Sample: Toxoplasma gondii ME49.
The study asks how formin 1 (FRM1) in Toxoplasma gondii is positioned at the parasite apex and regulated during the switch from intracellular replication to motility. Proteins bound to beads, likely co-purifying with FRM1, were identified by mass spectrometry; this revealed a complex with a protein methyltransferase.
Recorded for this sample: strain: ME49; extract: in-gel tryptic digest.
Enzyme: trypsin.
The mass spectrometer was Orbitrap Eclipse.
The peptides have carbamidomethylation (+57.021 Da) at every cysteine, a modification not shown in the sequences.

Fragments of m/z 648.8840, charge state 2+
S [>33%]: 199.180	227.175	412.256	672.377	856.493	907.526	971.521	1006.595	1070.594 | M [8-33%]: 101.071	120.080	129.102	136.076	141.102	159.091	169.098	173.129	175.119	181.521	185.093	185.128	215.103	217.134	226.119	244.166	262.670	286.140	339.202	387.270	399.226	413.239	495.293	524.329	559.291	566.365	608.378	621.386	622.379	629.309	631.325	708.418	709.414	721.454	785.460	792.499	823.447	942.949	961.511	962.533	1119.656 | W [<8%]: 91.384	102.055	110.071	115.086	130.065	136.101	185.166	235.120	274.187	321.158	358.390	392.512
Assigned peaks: 244.166 = y2 +PK, 412.256 = y4 +PA, 559.291 = y5 +M(ox), 672.377 = y6 +L, 785.460 = y7 +L, 856.493 = y8 +A, 971.521 = y9 +D, 1070.594 = y10 +V, 227.175 = b2 +LL, 129.102 = y1-H2O, 495.293 = y5-CH4SO, 608.378 = y6-CH4SO, 792.499 = y8-CH4SO, 907.526 = y9-CH4SO, 1006.595 = y10-CH4SO, 199.180 = a2, 141.102 = internal-PA-CO, 169.098 = internal-PA, 185.128 = internal-AL, 215.103 = internal-VD, 286.140 = internal-VDA, 399.226 = internal-LVDA, 413.239 = internal-DALL
Ranked matches:
  LLVDALLM(ox)PAPK - secure, 99%
Modified residues: oxidation on M8 | Calculated monoisotopic mass: 1295.7523 Da | Error: +0.9 ppm | Share of listed intensity explained: 63% | Bond coverage: 8 of 11 | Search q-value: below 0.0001 | Species: Toxoplasma gondii | Stretches of unproven order: P9-A10, P11-K12